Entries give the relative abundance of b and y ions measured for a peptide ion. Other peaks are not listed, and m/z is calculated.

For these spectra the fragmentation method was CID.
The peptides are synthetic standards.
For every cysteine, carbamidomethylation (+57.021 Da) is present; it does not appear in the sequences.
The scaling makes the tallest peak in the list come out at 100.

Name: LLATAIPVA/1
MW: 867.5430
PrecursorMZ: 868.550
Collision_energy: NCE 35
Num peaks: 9
286.176 3 y3
298.213 2 b3
399.260 5 y4
470.297 26 y5
571.345 1 y6
583.381 100 b6
642.382 1 y7
680.434 2 b7
779.503 9 b8

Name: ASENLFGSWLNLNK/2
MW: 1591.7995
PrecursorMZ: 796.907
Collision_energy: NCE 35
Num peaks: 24
261.156 8 y2
374.240 8 y3
402.162 3 b4
488.283 34 y4
515.246 23 b5
596.330 2 y10^2
601.367 30 y5
653.351 4 y11^2
662.314 23 b6
717.872 11 y12^2
719.336 6 b7
761.388 4 y13^2
787.446 66 y6
806.368 3 b8
874.478 22 y7
931.500 97 y8
992.447 12 b9
1078.568 100 y9
1105.531 18 b10
1191.652 10 y10
1219.574 10 b11
1305.695 7 y11
1332.658 14 b12
1446.701 10 b13

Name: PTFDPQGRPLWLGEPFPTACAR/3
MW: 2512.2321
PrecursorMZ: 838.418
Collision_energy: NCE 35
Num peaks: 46
338.166 2 y6^2
406.187 1 y3
460.226 6 y8^2
461.203 22 b4
477.224 2 y4
498.749 2 b9^2
524.748 1 y9^2
553.258 2 y10^2
555.291 3 b10^2
558.256 3 b5
578.271 3 y5
609.800 2 y11^2
648.330 13 b11^2
675.324 24 y6
686.314 2 b6
702.840 3 y12^2
704.872 21 b12^2
733.383 9 b13^2
743.336 4 b7
759.382 3 y13^2
797.904 66 b14^2
807.909 11 y14^2
822.393 8 y7
846.431 2 b15^2
885.959 2 y15^2
899.437 7 b8
914.470 4 y16^2
919.445 58 y8
968.491 2 b17^2
978.499 3 y17^2
996.490 2 b9
1019.015 4 b18^2
1027.025 100 y18^2
1048.488 6 y9
1054.534 3 b19^2
1084.539 12 y19^2
1105.510 19 y10
1109.574 4 b10
1134.549 6 b20^2
1158.073 21 y20^2
1170.068 2 b21^2
1208.597 6 y21^2
1218.594 5 y11
1295.653 2 b11
1408.737 1 b12
1594.801 6 b14

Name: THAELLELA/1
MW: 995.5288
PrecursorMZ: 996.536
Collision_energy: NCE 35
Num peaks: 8
310.151 1 b3
439.194 2 b4
552.278 5 b5
665.362 18 b6
758.429 1 y7
794.404 51 b7
895.488 3 y8
907.488 100 b8

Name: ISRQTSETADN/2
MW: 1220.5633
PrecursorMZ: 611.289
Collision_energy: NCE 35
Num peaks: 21
248.088 12 y2
319.125 5 y3
357.224 4 b3
401.706 3 b7^2
420.173 15 y4
452.230 4 b8^2
485.283 4 b4
487.749 7 b9^2
545.262 100 b10^2
549.215 6 y5
554.747 3 y10^2
586.331 13 b5
636.247 8 y6
673.363 8 b6
737.295 2 y7
802.405 37 b7
865.353 2 y8
903.453 19 b8
974.490 37 b9
1021.454 2 y9
1089.517 15 b10

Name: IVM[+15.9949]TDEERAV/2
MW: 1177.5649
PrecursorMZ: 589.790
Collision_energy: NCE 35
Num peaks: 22
189.123 4 y2
213.160 16 b2
345.224 13 y3
359.672 4 y6^2
360.195 34 b3
410.196 5 y7^2
461.243 9 b4
474.267 61 y4
483.713 97 y8^2
495.732 36 b8^2
531.250 100 b9^2
533.248 29 y9^2
576.270 17 b5
603.310 31 y5
705.312 6 b6
718.337 26 y6
819.384 69 y7
834.355 5 b7
966.420 94 y8
990.456 13 b8
1061.493 6 b9
1065.488 5 y9

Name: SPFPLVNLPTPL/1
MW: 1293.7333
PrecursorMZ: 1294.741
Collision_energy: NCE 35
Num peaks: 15
427.255 9 y4
429.213 3 b4
540.339 6 y5
542.297 7 b5
641.366 22 b6
654.382 5 y6
753.451 5 y7
755.409 12 b7
868.493 100 b8
963.587 39 y9
965.545 6 b9
1066.593 36 b10
1110.656 22 y10
1163.646 53 b11
1207.708 2 y11

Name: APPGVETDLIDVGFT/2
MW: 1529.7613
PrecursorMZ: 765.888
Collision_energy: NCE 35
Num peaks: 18
267.134 2 y2
324.155 14 y3
422.240 4 b5
423.224 4 y4
538.251 17 y5
551.282 3 b6
651.335 6 y6
652.330 4 b7
879.446 1 y8
880.441 10 b9
980.494 2 y9
993.525 43 b10
1108.552 14 b11
1109.536 8 y10
1207.620 100 b12
1208.604 56 y11
1264.642 36 b13
1265.626 16 y12

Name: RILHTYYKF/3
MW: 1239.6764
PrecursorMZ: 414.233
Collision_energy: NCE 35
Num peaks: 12
166.086 57 y1
260.671 57 b4^2
311.195 43 b5^2
361.181 29 y5^2
383.277 71 b3
392.727 29 b6^2
457.245 29 y3
474.259 29 b7^2
520.335 57 b4
538.306 100 b8^2
620.308 29 y4
721.356 29 y5

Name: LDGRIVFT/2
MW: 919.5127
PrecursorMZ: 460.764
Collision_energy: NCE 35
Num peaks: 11
229.118 11 b2
267.134 64 y2
327.700 2 b6^2
366.202 2 y3
401.235 65 b7^2
442.241 17 b4
555.325 11 b5
654.393 100 b6
692.409 27 y6
801.462 64 b7
807.436 8 y7

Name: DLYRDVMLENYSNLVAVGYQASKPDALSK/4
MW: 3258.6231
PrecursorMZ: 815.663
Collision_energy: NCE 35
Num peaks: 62
379.724 2 y7^2
381.693 2 b6^2
392.182 1 b3
418.266 2 y4
447.213 3 b7^2
458.759 3 y9^2
503.755 8 b8^2
511.947 3 y15^3
533.293 1 y5
548.283 3 b4
549.642 2 y16^3
568.276 10 b9^2
604.320 5 y11^2
616.667 4 y18^3
625.298 13 b10^2
630.346 4 y6
632.830 30 y12^2
671.021 3 y19^3
682.364 24 y13^2
706.829 46 b11^2
709.036 10 y20^3
717.883 77 y14^2
750.345 14 b12^2
752.050 8 y21^3
758.441 10 y7
762.378 10 b6
767.417 100 y15^2
789.745 20 y22^3
807.367 12 b13^2
823.959 5 y16^2
833.425 4 y23^3
845.473 4 y8
863.909 39 b14^2
866.448 5 y24^3
877.435 2 b23^3
880.981 34 y17^2
893.419 27 b7
904.790 16 y25^3
909.786 4 b24^3
913.443 15 b15^2
916.510 10 y9
924.497 92 y18^2
948.962 12 b16^2
956.824 5 y26^3
971.808 3 b26^3
998.496 9 b17^2
1006.503 48 b8
1009.502 6 b27^3
1011.178 19 y27^3
1027.007 3 b18^2
1038.513 4 b28^3
1048.873 2 y28^3
1063.050 32 y20^2
1108.538 2 b19^2
1127.571 16 y21^2
1135.545 9 b9
1172.568 1 b20^2
1184.113 6 y22^2
1249.588 7 b10
1251.602 4 b22^2
1264.653 1 y12
1412.651 2 b11

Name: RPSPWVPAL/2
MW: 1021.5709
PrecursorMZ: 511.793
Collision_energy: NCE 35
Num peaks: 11
203.139 1 y2
254.161 2 b2
300.192 75 y3
399.260 4 y4
410.727 8 b7^2
438.246 1 b4
446.245 19 b8^2
624.325 2 b5
723.394 100 b6
769.424 1 y7
891.484 6 b8

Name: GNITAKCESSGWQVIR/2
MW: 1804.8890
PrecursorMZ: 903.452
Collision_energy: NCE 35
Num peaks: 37
285.156 3 b3
288.203 3 y2
386.203 5 b4
387.271 5 y3
457.241 6 b5
481.224 1 b9^2
515.330 9 y4
524.740 4 b10^2
531.272 3 y9^2
553.251 1 b11^2
585.336 3 b6
611.288 1 y10^2
675.335 21 y11^2
701.409 7 y5
710.320 5 b13^2
710.854 13 y12^2
745.366 12 b7
758.431 21 y6
759.854 10 b14^2
761.378 32 y13^2
816.396 1 b15^2
817.920 23 y14^2
845.463 42 y7
874.409 54 b8
932.495 36 y8
961.441 4 b9
1048.473 5 b10
1061.537 35 y9
1105.494 2 b11
1221.568 100 y10
1291.574 7 b12
1349.663 38 y11
1419.632 5 b13
1420.700 16 y12
1518.701 3 b14
1521.748 10 y13
1631.785 9 b15

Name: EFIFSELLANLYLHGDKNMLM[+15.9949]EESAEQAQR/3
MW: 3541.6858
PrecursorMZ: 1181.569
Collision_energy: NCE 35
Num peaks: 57
374.215 2 y3
390.202 4 b3
502.273 12 y4
524.239 2 y9^2
537.271 4 b4
624.303 4 b5
631.316 11 y5
702.353 12 y6
719.819 7 y12^2
753.345 7 b6
789.385 38 y7
840.888 12 y14^2
845.946 2 b14^2
866.429 16 b7
874.456 4 b15^2
898.401 5 y15^2
918.428 34 y8
926.912 16 y16^2
979.513 12 b8
996.017 43 b17^2
1047.470 25 y9
1050.551 16 b9
1051.983 41 y18^2
1053.039 64 b18^2
1118.559 30 b19^2
1133.515 48 y19^2
1164.594 25 b10
1194.505 12 y10
1247.078 62 y21^2
1248.619 5 b21^2
1277.678 14 b11
1282.597 100 y22^2
1307.590 41 y11
1313.140 5 b22^2
1339.139 73 y23^2
1377.661 11 b23^2
1395.681 54 y24^2
1421.177 4 b24^2
1438.630 12 y12
1440.741 9 b12
1456.696 4 b25^2
1460.202 11 y25^2
1503.718 57 y26^2
1552.673 7 y13
1553.825 16 b13
1577.253 43 y27^2
1585.246 4 b27^2
1620.765 4 b28^2
1680.768 7 y14
1684.794 7 b29^2
1690.884 7 b14
1707.329 2 y29^2
1747.905 2 b15
1795.795 2 y15
1852.816 4 y16
1862.932 7 b16
1991.027 4 b17